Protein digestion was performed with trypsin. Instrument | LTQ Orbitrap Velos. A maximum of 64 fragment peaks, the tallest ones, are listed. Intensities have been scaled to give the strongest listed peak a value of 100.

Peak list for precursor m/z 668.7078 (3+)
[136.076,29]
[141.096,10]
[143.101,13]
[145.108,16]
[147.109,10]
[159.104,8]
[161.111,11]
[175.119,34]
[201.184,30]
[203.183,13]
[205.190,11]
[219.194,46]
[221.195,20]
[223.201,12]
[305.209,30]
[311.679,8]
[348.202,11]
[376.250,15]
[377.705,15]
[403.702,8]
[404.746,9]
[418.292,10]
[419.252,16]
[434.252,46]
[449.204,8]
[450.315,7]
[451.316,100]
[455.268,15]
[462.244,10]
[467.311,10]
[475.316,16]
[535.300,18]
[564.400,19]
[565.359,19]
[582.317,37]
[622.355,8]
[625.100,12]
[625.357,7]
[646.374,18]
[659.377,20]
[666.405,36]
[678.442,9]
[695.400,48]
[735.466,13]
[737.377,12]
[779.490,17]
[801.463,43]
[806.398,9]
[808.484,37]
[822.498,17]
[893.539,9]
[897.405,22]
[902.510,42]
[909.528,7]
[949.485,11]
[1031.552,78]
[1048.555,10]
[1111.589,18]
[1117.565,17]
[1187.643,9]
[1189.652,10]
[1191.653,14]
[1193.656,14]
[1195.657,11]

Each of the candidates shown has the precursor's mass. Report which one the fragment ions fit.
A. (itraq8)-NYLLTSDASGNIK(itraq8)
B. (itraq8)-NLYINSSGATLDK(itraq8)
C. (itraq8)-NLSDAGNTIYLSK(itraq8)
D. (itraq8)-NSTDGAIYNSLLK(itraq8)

Answer: A

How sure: 0.99
Labelled peaks:
ion	m/z
immonium Y	136.076
intact tag	305.209
b1	419.252
y1	451.316
y2	564.400
b2	582.317
y3	678.442
b3	695.400
y4	735.466
b4	808.484
y5	822.498
y6	893.539
b5	909.528
b7	1111.589